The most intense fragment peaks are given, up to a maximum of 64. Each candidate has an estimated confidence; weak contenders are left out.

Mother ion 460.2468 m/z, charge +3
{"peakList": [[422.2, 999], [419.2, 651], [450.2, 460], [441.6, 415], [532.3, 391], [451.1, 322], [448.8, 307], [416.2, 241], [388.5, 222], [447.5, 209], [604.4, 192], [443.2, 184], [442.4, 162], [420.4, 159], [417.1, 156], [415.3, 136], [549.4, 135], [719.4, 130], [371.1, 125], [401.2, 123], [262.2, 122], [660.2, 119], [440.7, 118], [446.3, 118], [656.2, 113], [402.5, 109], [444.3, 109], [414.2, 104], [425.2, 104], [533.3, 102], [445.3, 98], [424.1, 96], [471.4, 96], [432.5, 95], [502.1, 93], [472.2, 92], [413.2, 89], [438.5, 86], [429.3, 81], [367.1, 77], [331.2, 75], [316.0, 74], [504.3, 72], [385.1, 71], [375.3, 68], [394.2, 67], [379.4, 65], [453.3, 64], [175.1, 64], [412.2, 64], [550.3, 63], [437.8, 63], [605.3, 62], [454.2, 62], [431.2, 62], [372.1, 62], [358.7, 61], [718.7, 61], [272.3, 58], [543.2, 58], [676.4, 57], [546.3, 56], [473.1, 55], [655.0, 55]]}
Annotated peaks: {"175.1": "y1", "388.5": "b6²⁺", "401.2": "b3-H2O or y3-H2O", "419.2": "b3 or y3", "422.2": "y10³⁺", "504.3": "a4", "532.3": "b4", "533.3": "b4 isotope", "604.4": "y5", "605.3": "y5 isotope", "719.4": "y6"}
Match: DRFLKDGQPFR
Match probability: 0.99
Modifications: none | Molecular formula: C62H95N19O17 | Monoisotopic mass: 1377.7153 Da | Precursor mass error: +2.3 ppm | Matched intensity: 32%

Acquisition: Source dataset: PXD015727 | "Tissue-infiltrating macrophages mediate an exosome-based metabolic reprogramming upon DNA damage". The material is from Mus musculus. Conditions of this sample: run type: fraction series; material: bone marrow-derived macrophage conditioned medium; medium: serum-free medium; time: 24 hours culture; extract: SDS-PAGE gel slices, in-gel trypsin digest. Protein digestion was performed with trypsin. The experiment used LTQ Orbitrap as its mass spectrometer. Expect fragment mass errors of up to 0.5 m/z.